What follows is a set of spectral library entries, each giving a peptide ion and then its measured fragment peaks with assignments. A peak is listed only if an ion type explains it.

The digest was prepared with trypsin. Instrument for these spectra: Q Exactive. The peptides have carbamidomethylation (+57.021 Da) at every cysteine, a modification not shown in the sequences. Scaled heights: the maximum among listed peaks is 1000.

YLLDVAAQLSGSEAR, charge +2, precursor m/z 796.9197
136.076 | 493 (Y immonium)
175.119 | 596 (y1)
249.160 | 608 (a2)
271.142 | 151 (int(AAQ))
277.156 | 684 (b2)
606.288 | 186 (y6)
847.436 | 466 (y8)
901.442 | 144 (y9-NH3)
918.462 | 491 (y9)
989.513 | 1000 (y10)
1203.602 | 213 (y12)
1316.686 | 376 (y13)
Confidence in the match: 99%

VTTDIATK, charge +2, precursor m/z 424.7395
72.082 | 1000 (V immonium)
74.061 | 63 (T immonium)
84.082 | 105 (K-NH3 immonium)
86.097 | 429 (L/I immonium)
129.103 | 124 (y1-H2O)
130.088 | 35 (y1-NH3)
147.113 | 73 (y1)
173.129 | 268 (a2)
201.124 | 135 (b2)
248.162 | 79 (y2)
319.200 | 87 (y3)
330.168 | 32 (int(TDI))
432.286 | 60 (y4)
547.310 | 40 (y5)
648.361 | 177 (y6)
749.409 | 123 (y7)
Confidence in the match: 99%

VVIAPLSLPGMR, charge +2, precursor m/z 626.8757
171.150 | 315 (a2)
175.120 | 223 (y1)
183.152 | 65 (int(PL-CO))
199.145 | 679 (b2)
201.125 | 64 (int(LS))
211.145 | 65 (int(PL))
312.230 | 294 (b3)
435.750 | 451 (y8^2)
460.236 | 97 (y4)
660.350 | 230 (y6)
773.433 | 68 (y7)
870.490 | 1000 (y8)
941.523 | 333 (y9)
1054.609 | 319 (y10)
Confidence in the match: 99%